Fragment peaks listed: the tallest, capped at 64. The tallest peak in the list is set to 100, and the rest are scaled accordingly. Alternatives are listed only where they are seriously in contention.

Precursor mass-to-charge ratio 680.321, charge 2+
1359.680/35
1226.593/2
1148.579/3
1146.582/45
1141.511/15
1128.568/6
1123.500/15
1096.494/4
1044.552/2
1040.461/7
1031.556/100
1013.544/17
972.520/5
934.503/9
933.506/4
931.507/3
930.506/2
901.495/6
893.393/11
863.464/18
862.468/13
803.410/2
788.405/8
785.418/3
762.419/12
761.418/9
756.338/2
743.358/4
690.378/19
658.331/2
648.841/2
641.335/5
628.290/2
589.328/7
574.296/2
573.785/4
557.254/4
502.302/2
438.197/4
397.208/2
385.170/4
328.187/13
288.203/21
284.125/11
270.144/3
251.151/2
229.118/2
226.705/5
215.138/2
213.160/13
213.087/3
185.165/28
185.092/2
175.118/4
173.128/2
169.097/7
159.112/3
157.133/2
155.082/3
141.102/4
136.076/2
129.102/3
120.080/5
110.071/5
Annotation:
- 803.410: y7
- 155.082: b2 +PG
- 284.125: b3 +E
- 397.208: b4 +L
- 756.338: b7 +C(cam)AQ
- 893.393: b8 +H
- 1040.461: b9 +F
- 1141.511: b10 +T
- 438.197: b8-H2O 2+
- 1123.500: b10-H2O
- 110.071: imm H
- 120.080: imm F
Best hit: PGELC(cam)AQHFTLS - probable
Calculated monoisotopic mass: 1358.6289 Da; Matched intensity: 15%; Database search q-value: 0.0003

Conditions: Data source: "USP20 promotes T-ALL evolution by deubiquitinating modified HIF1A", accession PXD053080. The sample was sourced from Homo sapiens. The sample: material: cell lysate immunoprecipitate; genotype: USP20-Flag overexpression; treatment: anti-Flag (USP20-Flag) pull-down. Digestion: trypsin. The mass spectrometer used for acquisition was Orbitrap Exploris 480. These are deconvoluted peaks, so an ion of higher charge, the precursor included, can appear at its 1+ m/z.